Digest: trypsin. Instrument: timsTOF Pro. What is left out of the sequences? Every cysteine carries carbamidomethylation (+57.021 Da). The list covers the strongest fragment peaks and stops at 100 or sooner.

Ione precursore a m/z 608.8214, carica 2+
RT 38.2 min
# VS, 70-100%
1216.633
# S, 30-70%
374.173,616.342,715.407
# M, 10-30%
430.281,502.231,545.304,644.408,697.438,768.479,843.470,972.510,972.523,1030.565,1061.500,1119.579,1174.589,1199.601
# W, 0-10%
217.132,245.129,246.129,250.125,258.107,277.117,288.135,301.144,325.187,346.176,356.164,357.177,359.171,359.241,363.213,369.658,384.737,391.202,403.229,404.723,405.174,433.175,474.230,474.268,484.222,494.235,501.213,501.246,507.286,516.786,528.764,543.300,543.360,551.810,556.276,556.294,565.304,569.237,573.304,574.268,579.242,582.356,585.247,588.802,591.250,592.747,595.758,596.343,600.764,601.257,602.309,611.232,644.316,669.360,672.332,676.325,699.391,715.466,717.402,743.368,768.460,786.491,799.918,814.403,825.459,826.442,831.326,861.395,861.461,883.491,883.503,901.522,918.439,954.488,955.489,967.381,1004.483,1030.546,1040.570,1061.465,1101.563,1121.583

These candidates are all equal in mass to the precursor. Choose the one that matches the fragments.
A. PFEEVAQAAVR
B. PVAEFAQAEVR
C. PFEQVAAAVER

Result: C, PFEQVAAAVER. Ion matches (b and y): 5 for A, 5 for B and 14 for C.

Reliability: 0.99
Labelled peaks:
m/z 1216.633: prec
m/z 616.342: y6
m/z 715.407: y7
m/z 374.173: b3
m/z 843.470: y8
m/z 502.231: b4
m/z 545.304: y5
m/z 972.510: y9
m/z 1119.579: y10
m/z 217.132: a2
m/z 245.129: b2
m/z 474.268: y4
m/z 825.459: y8-H2O
m/z 955.489: y9-NH3
m/z 814.403: b8
m/z 405.174: int. FEQ
m/z 826.442: y8-NH3
m/z 484.222: b4-H2O
m/z 743.368: b7
m/z 346.176: a3
m/z 672.332: b6
m/z 277.117: int. FE
m/z 403.229: y3
m/z 954.488: y9-H2O
m/z 1101.563: y10-H2O
m/z 258.107: int. EQ
m/z 357.177: int. EQV
m/z 356.164: b3-H2O